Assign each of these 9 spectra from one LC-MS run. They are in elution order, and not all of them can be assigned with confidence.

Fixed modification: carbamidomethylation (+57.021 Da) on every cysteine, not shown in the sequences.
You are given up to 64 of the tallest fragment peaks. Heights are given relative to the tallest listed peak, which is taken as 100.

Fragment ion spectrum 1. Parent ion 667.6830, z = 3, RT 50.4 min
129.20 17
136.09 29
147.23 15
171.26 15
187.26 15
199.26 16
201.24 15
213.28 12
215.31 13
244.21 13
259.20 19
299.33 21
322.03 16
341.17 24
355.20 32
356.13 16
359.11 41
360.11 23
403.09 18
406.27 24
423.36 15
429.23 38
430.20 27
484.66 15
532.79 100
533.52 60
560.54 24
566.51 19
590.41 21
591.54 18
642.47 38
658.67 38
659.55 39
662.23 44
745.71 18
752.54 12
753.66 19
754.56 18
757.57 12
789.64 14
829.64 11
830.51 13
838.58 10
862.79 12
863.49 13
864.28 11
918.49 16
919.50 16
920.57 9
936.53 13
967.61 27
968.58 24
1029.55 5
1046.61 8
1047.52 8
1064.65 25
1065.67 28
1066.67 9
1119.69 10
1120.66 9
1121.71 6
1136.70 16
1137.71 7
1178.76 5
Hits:
- QM(+15.99)FAQVTNPPIDPIREK selected as M+1, 0.98
Theoretical neutral mass: 1999.0197 Da
Bond coverage: 7 of 16
Matched peaks: y(1) (147.23); y(5) (642.47); y(5)^2 (322.03); y(6) (757.57); y(8) (967.61); y(8)^2 (484.66); y(9) (1064.65); y(9)^2 (532.79); y(10) (1178.76); y(14)^2 (789.64); b(3) (423.36); y(1)-18 (129.20); y(9)-18 (1046.61); b(3)-17 (406.27); y(2)-17 or b(2)-17 (259.20); b(8)-18 or b(16)-18^2 (918.49); b(8) or y(16)^2 (936.53)

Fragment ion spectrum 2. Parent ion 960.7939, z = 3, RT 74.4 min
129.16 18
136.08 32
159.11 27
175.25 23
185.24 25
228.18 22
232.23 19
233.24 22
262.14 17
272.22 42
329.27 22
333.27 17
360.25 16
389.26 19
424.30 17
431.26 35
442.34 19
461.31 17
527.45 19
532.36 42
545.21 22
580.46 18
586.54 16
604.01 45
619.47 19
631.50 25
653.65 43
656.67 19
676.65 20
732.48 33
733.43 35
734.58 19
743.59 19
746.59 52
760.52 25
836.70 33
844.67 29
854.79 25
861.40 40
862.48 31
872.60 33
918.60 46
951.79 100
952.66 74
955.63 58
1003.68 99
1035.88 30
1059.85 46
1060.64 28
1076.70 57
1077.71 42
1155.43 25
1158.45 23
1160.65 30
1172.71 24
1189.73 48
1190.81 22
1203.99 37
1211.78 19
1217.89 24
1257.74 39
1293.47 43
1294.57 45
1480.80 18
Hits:
- FNAEQGISSINDGEEVLNTETVTAQGR selected as M+1, 0.98
Theoretical neutral mass: 2878.3581 Da
Bond coverage: 14 of 26
Matched peaks: y(1) (175.25); y(2) (232.23); y(3) (360.25); y(4) (431.26); y(5) (532.36); y(6) (631.50); y(7) (732.48); y(8) (861.40); y(10) (1076.70); y(11) (1189.73); b(2) (262.14); b(3) (333.27); b(7) (760.52); b(8)^2 (424.30); y(11)-17 (1172.71); y(10)+i (1077.71); y(11)+i (1190.81)

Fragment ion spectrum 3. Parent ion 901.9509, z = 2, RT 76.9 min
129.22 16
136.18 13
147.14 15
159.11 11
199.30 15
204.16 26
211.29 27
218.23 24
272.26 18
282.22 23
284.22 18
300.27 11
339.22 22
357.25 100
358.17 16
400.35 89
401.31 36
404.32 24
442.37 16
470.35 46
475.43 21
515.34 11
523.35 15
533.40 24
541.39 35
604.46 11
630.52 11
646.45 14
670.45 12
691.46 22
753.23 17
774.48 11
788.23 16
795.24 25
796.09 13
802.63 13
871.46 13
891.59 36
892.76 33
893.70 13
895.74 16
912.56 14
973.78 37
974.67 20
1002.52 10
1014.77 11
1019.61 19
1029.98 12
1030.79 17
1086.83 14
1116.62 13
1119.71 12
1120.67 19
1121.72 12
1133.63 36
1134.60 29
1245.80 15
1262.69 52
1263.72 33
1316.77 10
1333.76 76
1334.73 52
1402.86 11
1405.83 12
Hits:
- (+42.01)-VSAGLAENQSLSEAWAK, 0.75
Matched peaks: y(1) (147.14); y(2) (218.23); y(3) (404.32); y(4) (475.43); y(5) (604.46); y(6) (691.46); y(8) (891.59); y(9) (1019.61); y(10) (1133.63); y(11) (1262.69); y(12) (1333.76); y(15)^2 (788.23); b(3) (300.27); b(4) (357.25); b(5) (470.35); b(6) (541.39); b(7) (670.45); b(9) (912.56); y(1)-18 (129.22); y(10)-17 (1116.62); b(3)-18 (282.22); b(4)-18 (339.22); b(6)-18 (523.35); a(3) (272.26); a(5) (442.37); imm. W (159.11); b(4)+i (358.17); y(10)+i (1134.60); y(11)+i (1263.72); y(12)+i (1334.73)

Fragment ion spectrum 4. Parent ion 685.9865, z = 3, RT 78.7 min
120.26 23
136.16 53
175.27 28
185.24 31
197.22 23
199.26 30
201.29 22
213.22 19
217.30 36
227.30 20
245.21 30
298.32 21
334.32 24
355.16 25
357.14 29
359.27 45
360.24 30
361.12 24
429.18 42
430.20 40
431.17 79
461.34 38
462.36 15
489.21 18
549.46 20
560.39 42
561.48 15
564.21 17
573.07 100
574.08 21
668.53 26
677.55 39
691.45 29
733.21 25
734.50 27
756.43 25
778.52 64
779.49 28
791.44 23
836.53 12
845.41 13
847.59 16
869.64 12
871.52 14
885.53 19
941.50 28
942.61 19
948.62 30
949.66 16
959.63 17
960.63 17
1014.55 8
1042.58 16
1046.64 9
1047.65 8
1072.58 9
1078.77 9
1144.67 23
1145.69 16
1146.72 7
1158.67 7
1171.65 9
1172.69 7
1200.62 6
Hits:
- (+26.02)-AFNPTQAEETYSMVTANR, 0.85
Theoretical neutral mass: 2054.9368 Da
Mass error: +0.4 ppm
Bond coverage: 12 of 17
Matched peaks: y(1) (175.27); y(3) (360.24); y(4) (461.34); y(5) (560.39); y(6) (691.45); y(7) (778.52); y(8) (941.50); y(9) (1042.58); y(10) (1171.65); b(2) (245.21); b(3) (359.27); b(7) (756.43); b(8) (885.53); b(9) (1014.55); y(12)-18^2 (677.55); b(10)-18^2 (549.46); a(2) (217.30); imm. F (120.26); imm. Y (136.16); y(4)+i (462.36); y(5)+i (561.48); y(7)+i (779.49); y(8)+i (942.61); y(10)+i (1172.69)

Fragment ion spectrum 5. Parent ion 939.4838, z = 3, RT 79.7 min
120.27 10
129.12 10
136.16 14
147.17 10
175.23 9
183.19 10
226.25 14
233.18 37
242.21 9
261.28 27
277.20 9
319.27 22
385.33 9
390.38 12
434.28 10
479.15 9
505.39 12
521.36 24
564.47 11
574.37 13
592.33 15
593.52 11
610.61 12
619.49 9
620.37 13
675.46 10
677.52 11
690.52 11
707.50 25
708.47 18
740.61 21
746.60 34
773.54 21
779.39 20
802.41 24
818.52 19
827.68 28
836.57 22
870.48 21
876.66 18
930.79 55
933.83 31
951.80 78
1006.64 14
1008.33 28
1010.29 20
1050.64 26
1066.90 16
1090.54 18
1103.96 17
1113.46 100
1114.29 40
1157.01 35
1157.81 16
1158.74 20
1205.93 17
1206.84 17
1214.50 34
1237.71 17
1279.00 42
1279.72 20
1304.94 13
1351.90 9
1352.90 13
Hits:
- IFEDSPLLPKPLSSNQLTESVSN(+0.98)GSR, 0.98
Theoretical neutral mass: 2815.4240 Da
Mass error: +2.0 ppm
Bond coverage: 16 of 25
Matched peaks: y(1) (175.23); y(3) (319.27); y(4) (434.28); y(5) (521.36); y(6) (620.37); y(7) (707.50); y(8) (836.57); y(10) (1050.64); y(13)^2 (690.52); y(18)^2 (951.80); y(19)^2 (1008.33); y(21)^2 (1113.46); y(22)^2 (1157.01); y(23)^2 (1214.50); y(24)^2 (1279.00); b(2) (261.28); b(3) (390.38); b(4) (505.39); b(5) (592.33); b(7) (802.41); b(11) (1237.71); b(11)^2 (619.49); y(8)-18 (818.52); b(5)-18 (574.37); a(2) (233.18); p-18^3 (933.83); imm. F (120.27)

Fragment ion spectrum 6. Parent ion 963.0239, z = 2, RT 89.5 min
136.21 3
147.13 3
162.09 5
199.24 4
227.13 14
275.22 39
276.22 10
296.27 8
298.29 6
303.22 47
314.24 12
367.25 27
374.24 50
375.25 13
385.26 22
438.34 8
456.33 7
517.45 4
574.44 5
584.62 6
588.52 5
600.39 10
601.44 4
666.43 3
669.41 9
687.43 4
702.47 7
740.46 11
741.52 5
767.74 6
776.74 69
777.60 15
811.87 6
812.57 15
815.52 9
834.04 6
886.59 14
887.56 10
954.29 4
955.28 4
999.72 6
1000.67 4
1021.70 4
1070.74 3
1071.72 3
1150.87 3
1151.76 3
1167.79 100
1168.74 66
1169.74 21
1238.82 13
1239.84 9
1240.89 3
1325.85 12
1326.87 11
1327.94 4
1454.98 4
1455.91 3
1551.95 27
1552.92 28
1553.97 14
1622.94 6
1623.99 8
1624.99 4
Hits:
- (+26.02)-LYAPESAPALALNAQIEK, 0.85
Theoretical neutral mass: 1924.0306 Da
Mass error: +1.4 ppm
Bond coverage: 15 of 17
Matched peaks: y(1) (147.13); y(2) (276.22); y(4) (517.45); y(5) (588.52); y(6) (702.47); y(7) (815.52); y(8) (886.59); y(9) (999.72); y(10) (1070.74); y(11) (1167.79); y(11)^2 (584.62); y(12) (1238.82); y(13) (1325.85); y(14) (1454.98); y(15) (1551.95); y(15)^2 (776.74); y(16) (1622.94); b(2) (303.22); b(3) (374.24); b(5) (600.39); b(6) (687.43); y(11)-17 (1150.87); b(6)-18 (669.41); b(7)-18 (740.46); b(10)-18 (1021.70); a(2) (275.22); p-18^2 (954.29); imm. Y (136.21); b(3)+i (375.25); b(5)+i (601.44); b(7)-18+i (741.52); y(8)+i (887.56); y(9)+i (1000.67); y(11)+i (1168.74); y(12)+i (1239.84); y(13)+i (1326.87); y(14)+i (1455.91); y(15)+i (1552.92)

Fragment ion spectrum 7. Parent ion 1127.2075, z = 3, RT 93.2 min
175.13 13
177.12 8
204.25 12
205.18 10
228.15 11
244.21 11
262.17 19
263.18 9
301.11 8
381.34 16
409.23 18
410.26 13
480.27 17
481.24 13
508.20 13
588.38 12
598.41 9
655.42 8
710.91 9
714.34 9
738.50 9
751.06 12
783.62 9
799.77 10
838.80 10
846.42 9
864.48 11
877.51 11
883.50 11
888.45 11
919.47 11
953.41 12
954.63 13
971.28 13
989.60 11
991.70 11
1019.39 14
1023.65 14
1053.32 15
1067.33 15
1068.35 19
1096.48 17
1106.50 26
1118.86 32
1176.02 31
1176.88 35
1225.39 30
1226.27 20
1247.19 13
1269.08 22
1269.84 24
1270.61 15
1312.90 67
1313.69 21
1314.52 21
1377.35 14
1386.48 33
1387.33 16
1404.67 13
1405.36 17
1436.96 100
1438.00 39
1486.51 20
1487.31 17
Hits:
- GFGFVTM(+15.99)SSVSEVEAAAQQFN(+0.98)GYELDGRPLR, 0.90
Theoretical neutral mass: 3378.5827 Da
Mass error: +5.3 ppm
Bond coverage: 11 of 30
Matched peaks: y(1) (175.13); y(5) (598.41); y(9) (1118.86); y(10) (1176.02); y(13)^2 (783.62); y(19)^2 (1068.35); y(24)^2 (1312.90); y(25)^2 (1386.48); y(26)^2 (1436.96); y(27)^2 (1486.51); b(3) (262.17); b(4) (409.23); b(7)-18 (738.50); b(16)-18^2 (799.77)

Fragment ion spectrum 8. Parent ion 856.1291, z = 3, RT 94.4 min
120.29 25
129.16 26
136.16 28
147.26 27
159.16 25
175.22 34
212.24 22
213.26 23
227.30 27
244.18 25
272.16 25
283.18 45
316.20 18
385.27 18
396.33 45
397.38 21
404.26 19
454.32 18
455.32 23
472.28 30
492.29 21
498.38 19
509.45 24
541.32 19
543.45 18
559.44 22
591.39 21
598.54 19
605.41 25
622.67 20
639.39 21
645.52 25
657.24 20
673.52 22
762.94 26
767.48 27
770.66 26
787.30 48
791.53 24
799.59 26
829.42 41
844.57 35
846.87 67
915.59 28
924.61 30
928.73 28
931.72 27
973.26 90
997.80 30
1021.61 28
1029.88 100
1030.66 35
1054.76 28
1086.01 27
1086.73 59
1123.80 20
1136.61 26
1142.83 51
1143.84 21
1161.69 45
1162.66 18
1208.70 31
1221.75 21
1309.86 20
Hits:
- (+26.02)-QGALLLEQDGIIKPWM(+15.99)GGEISLR, 0.70
- (+26.02)-QGALLLEQDGIIKPW(+15.99)MGGEISLR, 0.15
The doubt is over which residue is modified.
Matched peaks, assuming the first: y(1) (175.22); y(10) (1161.69); y(11)^2 (645.52); y(14)^2 (787.30); y(15)^2 (844.57); y(17)^2 (973.26); y(18)^2 (1029.88); y(19)^2 (1086.01); y(20)^2 (1142.83); b(2) (212.24); b(3) (283.18); b(4) (396.33); b(5) (509.45); b(6) (622.67); b(12)^2 (639.39); b(5)-17 (492.29); b(6)-17 (605.41); imm. W (159.16); y(10)+i (1162.66)

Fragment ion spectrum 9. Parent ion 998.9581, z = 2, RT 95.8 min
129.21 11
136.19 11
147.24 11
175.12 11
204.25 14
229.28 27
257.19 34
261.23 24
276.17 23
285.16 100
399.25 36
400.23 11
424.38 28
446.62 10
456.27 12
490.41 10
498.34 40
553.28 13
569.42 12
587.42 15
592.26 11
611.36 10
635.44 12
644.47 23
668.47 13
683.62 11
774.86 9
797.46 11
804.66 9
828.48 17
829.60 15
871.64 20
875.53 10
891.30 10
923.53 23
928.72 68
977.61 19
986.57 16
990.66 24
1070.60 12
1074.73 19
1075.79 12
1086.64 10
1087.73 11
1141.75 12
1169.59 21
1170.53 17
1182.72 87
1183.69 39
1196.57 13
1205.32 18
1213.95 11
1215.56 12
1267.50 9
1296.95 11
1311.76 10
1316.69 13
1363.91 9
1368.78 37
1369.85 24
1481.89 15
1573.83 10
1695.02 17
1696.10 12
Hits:
- (+26.02)-DFREYADFVFQEYGGK, 0.40
Matched peaks: y(1) (147.24); y(2) (204.25); y(4) (424.38); y(5) (553.28); y(7) (828.48); y(9) (1074.73); y(15)^2 (928.72); b(7) (923.53); b(8) (1070.60); b(9) (1169.59); b(10) (1316.69); b(12) (1573.83); y(1)-18 (129.21); y(3) or a(2) (261.23); imm. Y (136.19); y(9)+i (1075.79); b(9)+i (1170.53)

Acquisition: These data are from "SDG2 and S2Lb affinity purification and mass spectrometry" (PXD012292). Taxonomy: Arabidopsis thaliana. Affinity purification-mass spectrometry was used to identify proteins interacting with the Arabidopsis histone H3K4 methyltransferase SDG2 and the COMPASS-like subunit S2Lb. Immunoprecipitates from myc-SDG2 and S2Lb-GFP expressing seedlings were compared with wild-type seedling controls across biological replicates. Sample details: material: seedlings; time: 10 days old. Digest: trypsin. Instrument of acquisition: Orbitrap Fusion. MS2 resolution: low (0.5 m/z tolerance).